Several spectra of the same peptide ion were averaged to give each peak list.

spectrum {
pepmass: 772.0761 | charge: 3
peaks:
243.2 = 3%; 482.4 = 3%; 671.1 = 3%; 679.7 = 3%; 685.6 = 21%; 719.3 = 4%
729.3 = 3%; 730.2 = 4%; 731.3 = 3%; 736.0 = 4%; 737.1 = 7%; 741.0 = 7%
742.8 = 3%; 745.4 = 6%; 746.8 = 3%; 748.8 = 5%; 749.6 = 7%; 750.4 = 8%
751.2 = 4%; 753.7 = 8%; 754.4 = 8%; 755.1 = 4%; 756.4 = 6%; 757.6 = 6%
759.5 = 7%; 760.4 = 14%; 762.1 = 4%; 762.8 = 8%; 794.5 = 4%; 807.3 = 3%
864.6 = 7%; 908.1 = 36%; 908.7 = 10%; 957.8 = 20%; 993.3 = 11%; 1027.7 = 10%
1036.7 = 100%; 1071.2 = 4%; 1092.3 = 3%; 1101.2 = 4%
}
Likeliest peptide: LESAVSDIEVESQQINKPVTK
Chance of being right: 90%
Other possibilities: none
PTMs: none | Chemical formula: C99H168N26O37 | Theoretical neutral mass: 2313.2064 Da | Backbone bonds with an ion: 7 of 20 | Protein match: Valine--tRNA ligase, mitochondrial (vas1, O14160)
Fragment matches: 243.2: b2, 482.4: b5-18, 750.4: y13^2+, 864.6: y15^2+, 908.1: y16^2+, 957.8: y17^2+, 993.3: y18^2+, 1027.7: y19-18^2+, 1036.7: y19^2+, 1101.2: y20^2+

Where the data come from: This one is from Schizosaccharomyces pombe. Fragmentation mode: CID. MS2 resolution: low (0.5 m/z tolerance).